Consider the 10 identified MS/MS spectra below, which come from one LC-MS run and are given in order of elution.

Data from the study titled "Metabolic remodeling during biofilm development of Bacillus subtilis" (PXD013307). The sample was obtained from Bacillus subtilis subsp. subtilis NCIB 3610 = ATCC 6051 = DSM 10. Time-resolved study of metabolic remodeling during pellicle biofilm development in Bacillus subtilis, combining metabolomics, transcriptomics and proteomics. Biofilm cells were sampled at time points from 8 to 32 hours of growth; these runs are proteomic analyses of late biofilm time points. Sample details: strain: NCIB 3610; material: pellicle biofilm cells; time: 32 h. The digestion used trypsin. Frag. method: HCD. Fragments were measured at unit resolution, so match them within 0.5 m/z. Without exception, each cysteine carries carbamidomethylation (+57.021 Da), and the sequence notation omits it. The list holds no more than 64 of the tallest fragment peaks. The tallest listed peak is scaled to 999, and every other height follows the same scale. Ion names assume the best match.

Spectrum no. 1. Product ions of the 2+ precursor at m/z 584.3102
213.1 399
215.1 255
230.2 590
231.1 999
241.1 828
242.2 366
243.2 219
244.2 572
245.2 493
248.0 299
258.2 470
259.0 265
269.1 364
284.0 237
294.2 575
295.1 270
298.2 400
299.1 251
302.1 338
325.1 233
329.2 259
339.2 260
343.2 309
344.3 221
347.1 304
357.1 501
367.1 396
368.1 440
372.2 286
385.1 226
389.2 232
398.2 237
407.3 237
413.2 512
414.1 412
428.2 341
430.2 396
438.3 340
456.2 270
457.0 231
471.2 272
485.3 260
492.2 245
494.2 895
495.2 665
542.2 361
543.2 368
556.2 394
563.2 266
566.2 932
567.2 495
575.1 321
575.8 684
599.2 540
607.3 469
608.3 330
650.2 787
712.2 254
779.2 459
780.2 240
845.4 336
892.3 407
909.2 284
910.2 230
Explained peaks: 347.1 [y3 +GDR], 599.2 [y5 +HD], 712.2 [y6 +I], 413.2 [y7 2+ +L], 492.2 [y9 2+ +AS], 343.2 [b4], 456.2 [b5 +L], 329.2 [y3-H2O], 325.1 [b4-H2O], 575.1 [precursor-H2O 2+]
Potential peptides:
1. LAASLIHDGDR 98%
Precursor mass error: +1.3 ppm
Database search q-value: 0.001
Order not shown by the fragments: L1-A2, A3-S4, H7-D8, G9-R11

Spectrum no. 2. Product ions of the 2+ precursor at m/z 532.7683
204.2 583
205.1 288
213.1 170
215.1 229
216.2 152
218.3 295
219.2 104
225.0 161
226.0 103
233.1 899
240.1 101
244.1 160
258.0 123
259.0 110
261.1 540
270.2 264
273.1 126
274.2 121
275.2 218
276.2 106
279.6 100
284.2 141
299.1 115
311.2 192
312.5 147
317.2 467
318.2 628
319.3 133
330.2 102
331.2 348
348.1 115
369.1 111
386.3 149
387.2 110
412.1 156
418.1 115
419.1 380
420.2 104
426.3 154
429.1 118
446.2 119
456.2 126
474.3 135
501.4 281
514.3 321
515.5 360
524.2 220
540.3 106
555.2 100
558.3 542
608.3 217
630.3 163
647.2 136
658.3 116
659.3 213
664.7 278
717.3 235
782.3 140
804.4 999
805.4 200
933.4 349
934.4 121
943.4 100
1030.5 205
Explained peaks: 218.3 [y2 +AK], 331.2 [y3 +L], 501.4 [y5 +GL], 630.3 [y6 +E], 717.3 [y7 +S], 804.4 [y8 +S], 933.4 [y9 +E], 261.1 [b2 +ME], 348.1 [b3 +S], 426.3 [y4-H2O], 330.2 [b3-H2O], 233.1 [a2], 805.4 [y8 isotope], 934.4 [y9 isotope]
Potential peptides:
1. MESSEGLLAK 99%
Precursor mass error: +0.1 ppm
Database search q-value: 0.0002
Order not shown by the fragments: G6-L7, A9-K10

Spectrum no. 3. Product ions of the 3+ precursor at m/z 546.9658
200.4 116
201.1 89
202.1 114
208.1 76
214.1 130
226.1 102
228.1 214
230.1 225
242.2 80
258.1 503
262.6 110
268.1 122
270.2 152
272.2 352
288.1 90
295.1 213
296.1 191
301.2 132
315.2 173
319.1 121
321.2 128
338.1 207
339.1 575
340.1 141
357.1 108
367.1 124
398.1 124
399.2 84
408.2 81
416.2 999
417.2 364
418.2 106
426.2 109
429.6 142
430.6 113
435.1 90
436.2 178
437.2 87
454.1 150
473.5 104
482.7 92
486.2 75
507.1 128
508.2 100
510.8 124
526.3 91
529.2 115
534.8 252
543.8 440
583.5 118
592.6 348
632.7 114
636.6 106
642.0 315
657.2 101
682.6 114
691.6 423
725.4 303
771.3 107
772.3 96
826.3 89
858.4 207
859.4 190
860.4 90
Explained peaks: 272.2 [y2 +PR], 529.2 [y4 +KE], 725.4 [y6 +PV], 510.8 [y9 2+ +GHT], 592.6 [y10 2+ +Y], 642.0 [y11 2+ +V], 691.6 [y12 2+ +V], 258.1 [b2 +AW], 357.1 [b3 +V], 230.1 [a2], 339.1 [b3-H2O or b6 2+]
Potential peptides:
1. AWVVYGHTPVKEPR 99%
Precursor mass error: +4.7 ppm
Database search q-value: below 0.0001
Order not shown by the fragments: A1-W2, G6-T8, P9-V10, K11-E12, P13-R14

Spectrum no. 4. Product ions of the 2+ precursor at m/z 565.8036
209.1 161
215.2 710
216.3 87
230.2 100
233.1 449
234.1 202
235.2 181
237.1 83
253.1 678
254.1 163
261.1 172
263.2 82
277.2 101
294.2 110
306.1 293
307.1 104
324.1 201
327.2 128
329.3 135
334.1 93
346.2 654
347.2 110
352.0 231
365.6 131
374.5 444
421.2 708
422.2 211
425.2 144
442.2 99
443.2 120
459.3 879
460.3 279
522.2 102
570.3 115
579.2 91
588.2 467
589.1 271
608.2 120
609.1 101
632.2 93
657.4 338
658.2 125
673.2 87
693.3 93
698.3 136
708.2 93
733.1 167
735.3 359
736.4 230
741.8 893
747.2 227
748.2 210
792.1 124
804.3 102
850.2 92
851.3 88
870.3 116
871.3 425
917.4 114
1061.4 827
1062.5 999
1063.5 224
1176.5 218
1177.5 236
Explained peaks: 346.2 [y3 +NGR], 443.2 [y4 +P], 215.2 [b2 +TL], 459.3 [b4 +LM], 425.2 [y4-H2O], 460.3 [b4 isotope]
Potential peptides:
1. TLLMTQPNGR 90%
Precursor mass error: +1.1 ppm
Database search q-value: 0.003
Order not shown by the fragments: T1-L2, L3-M4, T5-Q6, N8-R10

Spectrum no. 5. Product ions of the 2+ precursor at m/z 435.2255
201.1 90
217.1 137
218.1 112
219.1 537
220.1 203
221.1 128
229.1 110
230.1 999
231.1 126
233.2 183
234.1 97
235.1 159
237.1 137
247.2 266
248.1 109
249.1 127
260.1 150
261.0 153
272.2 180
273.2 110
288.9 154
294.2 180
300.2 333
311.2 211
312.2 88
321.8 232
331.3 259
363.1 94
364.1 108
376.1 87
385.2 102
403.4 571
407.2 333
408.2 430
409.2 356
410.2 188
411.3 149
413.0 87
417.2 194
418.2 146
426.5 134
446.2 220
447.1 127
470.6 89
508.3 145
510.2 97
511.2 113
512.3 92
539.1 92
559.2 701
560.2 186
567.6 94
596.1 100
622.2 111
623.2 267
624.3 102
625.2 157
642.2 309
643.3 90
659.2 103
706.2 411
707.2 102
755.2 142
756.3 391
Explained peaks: 260.1 [y2 +LK], 331.3 [y3 +A], 446.2 [y4 +D], 559.2 [y5 +L], 706.2 [y6 +M(+15.99)], 311.2 [b2 +YM(+15.99)], 539.1 [b4 +LD], 560.2 [y5 isotope], 707.2 [y6 isotope]
Potential peptides:
1. YM(+15.99)LDALK 90%
Precursor mass error: +0.0 ppm
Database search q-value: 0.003
Order not shown by the fragments: L6-K7

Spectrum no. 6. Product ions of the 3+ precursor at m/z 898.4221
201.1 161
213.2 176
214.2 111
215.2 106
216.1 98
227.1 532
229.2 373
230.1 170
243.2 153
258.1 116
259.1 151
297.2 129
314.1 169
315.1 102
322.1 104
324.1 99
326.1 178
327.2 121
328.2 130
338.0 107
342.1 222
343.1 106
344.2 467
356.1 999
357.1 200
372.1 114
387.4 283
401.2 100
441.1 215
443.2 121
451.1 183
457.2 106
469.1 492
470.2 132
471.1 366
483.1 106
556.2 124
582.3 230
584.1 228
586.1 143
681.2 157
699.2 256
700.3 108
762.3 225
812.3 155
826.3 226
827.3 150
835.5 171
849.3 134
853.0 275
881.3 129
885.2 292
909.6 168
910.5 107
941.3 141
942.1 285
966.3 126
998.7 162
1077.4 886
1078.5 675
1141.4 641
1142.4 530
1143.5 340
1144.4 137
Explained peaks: 322.1 [y2 +M(+15.99)R], 451.1 [y3 +E], 826.3 [y6 +PYD], 457.2 [y7 2+ +S], 1141.4 [y9 +PM], 835.5 [y14 2+], 941.3 [y16 2+ +IV], 229.2 [b2 +LD], 344.2 [b3 +D], 441.1 [b4 +P], 699.2 [b6 +EE], 812.3 [b7 +I], 326.1 [b3-H2O], 681.2 [b6-H2O], 201.1 [a2], 700.3 [b6 isotope], 827.3 [y6 isotope], 1142.4 [y9 isotope]
Potential peptides:
1. LDDPEEIIVNTQGKPMSPYDEM(+15.99)R 99%
Precursor mass error: +3.1 ppm
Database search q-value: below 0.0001
Order not shown by the fragments: L1-D2, I8-V9, N10-K14, P15-M16, P18-D20, M22-R23

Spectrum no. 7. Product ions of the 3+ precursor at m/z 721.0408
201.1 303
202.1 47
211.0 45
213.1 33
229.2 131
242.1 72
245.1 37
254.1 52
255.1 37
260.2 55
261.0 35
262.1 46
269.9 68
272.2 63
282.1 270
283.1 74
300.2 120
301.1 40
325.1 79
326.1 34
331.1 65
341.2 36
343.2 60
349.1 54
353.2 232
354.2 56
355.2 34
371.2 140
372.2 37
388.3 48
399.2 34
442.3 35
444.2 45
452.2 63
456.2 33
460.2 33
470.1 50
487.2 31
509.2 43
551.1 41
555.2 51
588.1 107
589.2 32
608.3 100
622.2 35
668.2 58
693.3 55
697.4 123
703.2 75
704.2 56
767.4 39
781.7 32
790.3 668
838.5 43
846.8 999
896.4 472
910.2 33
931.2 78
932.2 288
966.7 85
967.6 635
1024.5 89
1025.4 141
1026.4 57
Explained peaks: 388.3 [y3 +VNR], 487.2 [y4 +V], 588.1 [y5 +T], 1024.5 [y8 +YSW], 790.3 [y13 2+], 846.8 [y14 2+ +L], 896.4 [y15 2+ +V], 966.7 [y17 2+ +AA], 229.2 [b2 +EV], 300.2 [b3 +A], 371.2 [b4 +A], 282.1 [b3-H2O], 353.2 [b4-H2O], 452.2 [b5-H2O], 201.1 [a2], 354.2 [b4-H2O isotope], 372.2 [b4 isotope], 589.2 [y5 isotope]
Potential peptides:
1. EVAAVLGERPDYSWTVVNR 99%
Precursor mass error: +1.9 ppm
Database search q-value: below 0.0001
Order not shown by the fragments: E1-V2, G7-D11, Y12-W14, V17-R19

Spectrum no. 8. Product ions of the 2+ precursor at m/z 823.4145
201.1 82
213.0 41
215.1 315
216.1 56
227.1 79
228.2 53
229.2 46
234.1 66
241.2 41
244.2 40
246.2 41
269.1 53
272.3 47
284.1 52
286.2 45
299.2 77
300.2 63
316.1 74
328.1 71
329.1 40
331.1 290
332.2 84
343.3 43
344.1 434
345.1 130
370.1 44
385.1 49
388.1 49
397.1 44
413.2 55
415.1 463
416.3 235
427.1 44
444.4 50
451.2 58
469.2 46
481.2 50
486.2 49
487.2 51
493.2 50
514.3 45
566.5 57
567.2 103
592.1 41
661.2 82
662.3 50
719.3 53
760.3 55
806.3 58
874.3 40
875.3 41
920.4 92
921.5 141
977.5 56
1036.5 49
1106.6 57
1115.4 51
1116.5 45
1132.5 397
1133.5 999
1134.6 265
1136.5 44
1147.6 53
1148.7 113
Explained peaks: 920.4 [y9], 1132.5 [y11 +PD], 567.2 [y11 2+], 215.1 [b2 +DV], 344.1 [b3 +E], 415.1 [b4 +A], 514.3 [b5 +V], 1115.4 [y11-NH3], 397.1 [b4-H2O], 316.1 [a3], 486.2 [a5], 1116.5 [y11-NH3 isotope]
Potential peptides:
1. DVEAVPDGNGGSFLLR 90%
Precursor mass error: +2.2 ppm
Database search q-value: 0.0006
Order not shown by the fragments: D1-V2, P6-D7, G8-R16

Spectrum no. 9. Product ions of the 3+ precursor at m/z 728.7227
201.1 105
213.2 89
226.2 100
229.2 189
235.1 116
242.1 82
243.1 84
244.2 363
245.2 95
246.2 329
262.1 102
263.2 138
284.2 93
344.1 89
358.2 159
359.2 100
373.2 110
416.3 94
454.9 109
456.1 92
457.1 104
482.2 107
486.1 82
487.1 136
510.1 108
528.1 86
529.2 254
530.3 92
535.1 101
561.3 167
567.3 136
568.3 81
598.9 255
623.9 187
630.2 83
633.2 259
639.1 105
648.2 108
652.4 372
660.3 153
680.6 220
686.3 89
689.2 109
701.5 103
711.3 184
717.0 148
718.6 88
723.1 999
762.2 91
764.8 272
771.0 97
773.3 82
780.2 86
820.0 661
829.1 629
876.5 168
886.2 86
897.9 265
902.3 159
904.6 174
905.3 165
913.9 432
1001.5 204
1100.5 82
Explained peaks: 246.2 [y2 +VK], 416.3 [y4 +GL], 529.2 [y5 +L], 630.2 [y11 2+], 764.8 [y13 2+ +LR], 829.1 [y14 2+ +E], 598.9 [y15 3+ +H], 652.4 [y16 3+ +C], 528.1 [b4], 633.2 [b10 2+], 771.0 [b12 2+ +LY], 913.9 [b15 2+ +DLG], 229.2 [y2-NH3], 213.2 [b2-H2O], 373.2 [b3-H2O], 639.1 [b5-H2O], 510.1 [b4-H2O or y13 3+], 723.1 [precursor-H2O 3+], 530.3 [y5 isotope]
Potential peptides:
1. ETCHELRPQLLYDLGLVK 99%
Precursor mass error: +2.5 ppm
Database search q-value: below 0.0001
Order not shown by the fragments: E1-T2, L6-R7, P8-L10, L11-Y12, V17-K18

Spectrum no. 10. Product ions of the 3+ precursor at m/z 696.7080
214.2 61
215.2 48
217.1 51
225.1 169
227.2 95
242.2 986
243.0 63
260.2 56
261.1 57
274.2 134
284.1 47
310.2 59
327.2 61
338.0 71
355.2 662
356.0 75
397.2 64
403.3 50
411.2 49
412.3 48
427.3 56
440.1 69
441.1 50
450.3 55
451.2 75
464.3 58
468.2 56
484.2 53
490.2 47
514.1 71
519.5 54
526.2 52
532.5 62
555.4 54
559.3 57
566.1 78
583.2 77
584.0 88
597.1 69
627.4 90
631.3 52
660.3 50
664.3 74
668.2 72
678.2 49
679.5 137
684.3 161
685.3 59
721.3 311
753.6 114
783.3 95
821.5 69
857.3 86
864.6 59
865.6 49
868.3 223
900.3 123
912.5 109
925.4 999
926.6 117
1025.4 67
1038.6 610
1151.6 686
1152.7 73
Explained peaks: 260.2 [y2 +IK], 464.3 [y4 +GF], 627.4 [y5 +Y], 684.3 [y6 +G], 783.3 [y7 +V], 912.5 [y8 +E], 427.3 [b4], 753.6 [b7 +LVN], 900.3 [b8 +F], 532.5 [b9 2+ +Y], 242.2 [y2-H2O], 685.3 [y6 isotope]
Potential peptides:
1. LPSELVNFYLEVGYGFIK 90%
Precursor mass error: +2.0 ppm
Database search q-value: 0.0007
Order not shown by the fragments: L1-E4, L5-N7, G15-F16, I17-K18